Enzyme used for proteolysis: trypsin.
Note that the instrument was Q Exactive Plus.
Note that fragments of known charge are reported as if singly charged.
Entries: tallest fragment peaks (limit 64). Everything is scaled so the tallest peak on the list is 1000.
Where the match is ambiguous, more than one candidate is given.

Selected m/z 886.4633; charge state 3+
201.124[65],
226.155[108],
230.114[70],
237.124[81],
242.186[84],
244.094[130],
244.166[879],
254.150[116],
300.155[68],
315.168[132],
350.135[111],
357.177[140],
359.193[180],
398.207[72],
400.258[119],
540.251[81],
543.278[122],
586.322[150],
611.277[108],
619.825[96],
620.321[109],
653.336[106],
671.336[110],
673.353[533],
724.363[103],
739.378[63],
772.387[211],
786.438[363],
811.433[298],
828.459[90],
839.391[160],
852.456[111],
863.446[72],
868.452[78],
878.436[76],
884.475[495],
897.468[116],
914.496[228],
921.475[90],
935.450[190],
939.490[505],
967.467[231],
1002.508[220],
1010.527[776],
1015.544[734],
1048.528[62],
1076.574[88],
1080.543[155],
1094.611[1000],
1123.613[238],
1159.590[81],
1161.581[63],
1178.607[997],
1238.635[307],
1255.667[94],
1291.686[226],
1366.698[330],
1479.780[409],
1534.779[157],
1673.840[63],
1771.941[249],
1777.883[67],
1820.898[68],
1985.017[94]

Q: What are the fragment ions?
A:
244.166  y2
359.193  y3
586.322  y5
673.353  y6
786.438  y7
914.496  y8
1015.544  y9
1178.607  y10
1291.686  y11
1534.779  y13
400.258  b4
811.433  b8
939.490  b9
1010.527  b10
1123.613  b11
1238.635  b12
619.825  b12^2
1366.698  b13
1479.780  b14
226.155  y2-H2O
897.468  y8-NH3
1161.581  y10-NH3
254.150  b3-H2O
921.475  b9-H2O
863.446  b16-H2O^2
201.124  int. SL
230.114  int. TQ
242.186  int. LK
244.094  int. DQ
300.155  int. ALD
315.168  int. LSN
357.177  int. LDQ
611.277  int. PEGQQA
620.321  b12^2 M+1

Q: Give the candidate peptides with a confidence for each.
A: ASLKPEGQQALDQLYTQLSNLDPK (confidence 99%)